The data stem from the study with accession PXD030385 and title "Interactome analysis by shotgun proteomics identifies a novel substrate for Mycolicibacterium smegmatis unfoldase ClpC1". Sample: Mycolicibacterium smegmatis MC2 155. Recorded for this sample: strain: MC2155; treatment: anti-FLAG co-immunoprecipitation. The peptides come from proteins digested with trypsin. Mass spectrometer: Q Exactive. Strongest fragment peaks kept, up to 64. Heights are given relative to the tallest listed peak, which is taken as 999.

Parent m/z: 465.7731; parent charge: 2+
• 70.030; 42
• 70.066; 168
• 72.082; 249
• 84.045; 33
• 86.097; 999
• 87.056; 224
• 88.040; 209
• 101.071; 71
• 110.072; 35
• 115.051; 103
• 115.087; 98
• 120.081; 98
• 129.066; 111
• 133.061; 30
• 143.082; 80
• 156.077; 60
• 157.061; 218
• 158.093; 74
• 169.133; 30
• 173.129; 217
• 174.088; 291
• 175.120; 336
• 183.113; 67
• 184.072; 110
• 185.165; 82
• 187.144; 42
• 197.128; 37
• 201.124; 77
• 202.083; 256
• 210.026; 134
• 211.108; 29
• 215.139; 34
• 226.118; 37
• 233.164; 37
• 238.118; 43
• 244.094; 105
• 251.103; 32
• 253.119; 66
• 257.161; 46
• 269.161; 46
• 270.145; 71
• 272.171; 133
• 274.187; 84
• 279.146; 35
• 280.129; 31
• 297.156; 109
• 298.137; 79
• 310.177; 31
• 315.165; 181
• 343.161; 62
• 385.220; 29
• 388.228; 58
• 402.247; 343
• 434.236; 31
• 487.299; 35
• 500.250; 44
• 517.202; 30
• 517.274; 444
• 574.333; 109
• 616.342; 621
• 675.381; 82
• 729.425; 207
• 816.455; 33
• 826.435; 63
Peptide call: AALTSVVNR (0.95)
Calculated monoisotopic mass: 929.5294 Da | Precursor mass error: +2.4 ppm | Matched intensity: 29% | Bond coverage: 6 of 8 | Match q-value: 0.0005 | Protein: DNA gyrase subunit B (gyrB, A0QNE0) | Residues: 322-330 | Species: Mycolicibacterium smegmatis | Neutral mass: 929.532 Da
Labelled peaks: 175.120: y1, 388.228: y3, 487.299: y4, 574.333: y5, 675.381: y6, 143.082: b2, 158.093: y1-NH3, 115.087: a2, 72.082: imm V, 86.097: imm L/I, 87.056: imm N
Likely interfering peptide: NSLVDQVR/2 at m/z 465.76, with 202.083: b2, 274.187: y2, 315.165: b3, 402.247: y3, 517.274: y4, 616.342: y5, 729.425: y6, 816.455: y7